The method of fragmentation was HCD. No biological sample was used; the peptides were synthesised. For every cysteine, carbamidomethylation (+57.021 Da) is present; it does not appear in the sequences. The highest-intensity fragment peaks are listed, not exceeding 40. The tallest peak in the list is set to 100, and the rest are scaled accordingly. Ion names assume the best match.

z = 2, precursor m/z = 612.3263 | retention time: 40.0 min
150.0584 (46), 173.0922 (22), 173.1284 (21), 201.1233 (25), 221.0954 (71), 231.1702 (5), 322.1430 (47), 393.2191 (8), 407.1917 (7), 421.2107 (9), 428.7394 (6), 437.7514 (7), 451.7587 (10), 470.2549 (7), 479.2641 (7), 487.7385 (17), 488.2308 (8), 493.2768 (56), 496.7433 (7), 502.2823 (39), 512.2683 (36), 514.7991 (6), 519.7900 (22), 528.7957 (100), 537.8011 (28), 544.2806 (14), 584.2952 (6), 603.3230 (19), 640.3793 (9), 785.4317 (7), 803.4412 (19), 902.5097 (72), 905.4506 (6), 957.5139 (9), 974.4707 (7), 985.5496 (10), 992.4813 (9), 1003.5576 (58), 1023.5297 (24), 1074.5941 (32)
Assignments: {"y(1) +M": 150.06, "y(2) +A": 221.10, "y(3) +T": 322.14, "y(4) +V": 421.21, "y(9)": 1023.53, "y(9)++": 512.27, "b(2) +SL": 201.12, "b(6)": 640.38, "b(7) +Y": 803.44, "b(8) +V": 902.51, "b(8)++": 451.76, "b(9) +T": 1003.56, "b(9)++": 502.28, "b(10) +A": 1074.59, "b(10)++": 537.80, "b(7)-H2O": 785.43, "b(7)-H2O++": 393.22, "b(9)-H2O": 985.55, "b(9)-H2O++": 493.28, "b(10)-H2O++": 528.80, "a(2)": 173.13, "prec-H2O++": 603.32, "internal-TA": 173.09}
Proposed peptide: SLPRVSYVTAM, very high
Chemical formula: C54H90N14O16S | Mass error: +0.0 ppm | Intensity explained: 84% | Backbone bonds with an ion: 6 of 10 | Precursor neutral mass: 1222.638 Da | Residues whose order the peaks leave open: S1-L2, P3-S6